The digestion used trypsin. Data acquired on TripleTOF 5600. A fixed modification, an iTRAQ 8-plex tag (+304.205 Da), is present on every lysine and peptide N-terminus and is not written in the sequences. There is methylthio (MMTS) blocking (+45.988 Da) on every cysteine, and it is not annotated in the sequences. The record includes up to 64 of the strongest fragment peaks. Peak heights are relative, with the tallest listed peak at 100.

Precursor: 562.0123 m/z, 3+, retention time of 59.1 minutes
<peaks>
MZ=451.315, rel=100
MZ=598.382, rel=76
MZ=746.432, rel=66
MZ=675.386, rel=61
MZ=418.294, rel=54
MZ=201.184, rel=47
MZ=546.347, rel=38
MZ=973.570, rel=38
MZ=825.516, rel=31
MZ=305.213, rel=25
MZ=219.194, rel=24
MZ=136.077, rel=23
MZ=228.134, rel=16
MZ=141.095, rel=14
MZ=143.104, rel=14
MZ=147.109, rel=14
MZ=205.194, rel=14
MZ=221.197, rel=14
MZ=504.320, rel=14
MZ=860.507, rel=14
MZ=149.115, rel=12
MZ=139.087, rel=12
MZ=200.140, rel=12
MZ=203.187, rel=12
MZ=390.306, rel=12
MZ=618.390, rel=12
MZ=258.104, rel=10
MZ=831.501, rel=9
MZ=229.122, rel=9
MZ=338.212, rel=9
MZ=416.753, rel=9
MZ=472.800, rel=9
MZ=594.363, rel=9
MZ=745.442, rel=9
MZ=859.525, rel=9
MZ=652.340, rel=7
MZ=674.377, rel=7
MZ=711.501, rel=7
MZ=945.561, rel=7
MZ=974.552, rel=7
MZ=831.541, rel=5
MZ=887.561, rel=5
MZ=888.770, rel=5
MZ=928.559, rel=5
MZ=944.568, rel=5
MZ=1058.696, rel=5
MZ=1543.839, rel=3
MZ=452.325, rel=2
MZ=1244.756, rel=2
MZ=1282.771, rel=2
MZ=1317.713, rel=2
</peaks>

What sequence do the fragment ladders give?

The precursor is at m/z 562.0123, its charge is 3+, and its neutral mass is 1683.015 Da.

The y series is read from the C-terminus and starts from water plus a proton (19.018):
y1 451.315: +432.297 = K(+304.21)
y2 598.382: +147.067 = F
y4 825.516: +227.134 = a mass that would fit A + R, or L/I + N, or Q + V
What is left from the last y ion to MH+: 858.51 = unidentified residues

b-ion series, N-terminus onward, starting at 1.007 (a proton):
b1 418.294: +417.287 = L/I with the terminal +304.21
b2 546.347: +128.053 = Q
b3 675.386: +129.039 = E
b4 746.432: +71.046 = A
b5 859.525: +113.093 = L/I
b6 973.570: +114.045 = N
From the last b ion up to MH+ less water: 692.44 = unidentified residues

Between the cleavages of b 973.570 and y 598.382, by the precursor mass: 113.08 = L/I

matched_peptide = LQEALNLFK; calculated_mass = 1683.018 Da. Caveat: nothing in these steps tells L from I.

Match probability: 99%
Peak labels: 451.315 y1, 598.382 y2, 746.432 b4, 675.386 b3, 418.294 b1, 546.347 b2, 973.570 b6, 825.516 y4, 305.213 whole tag, 228.134 int LN, 200.140 int LN-CO, 390.306 a1, 859.525 b5, 945.561 a6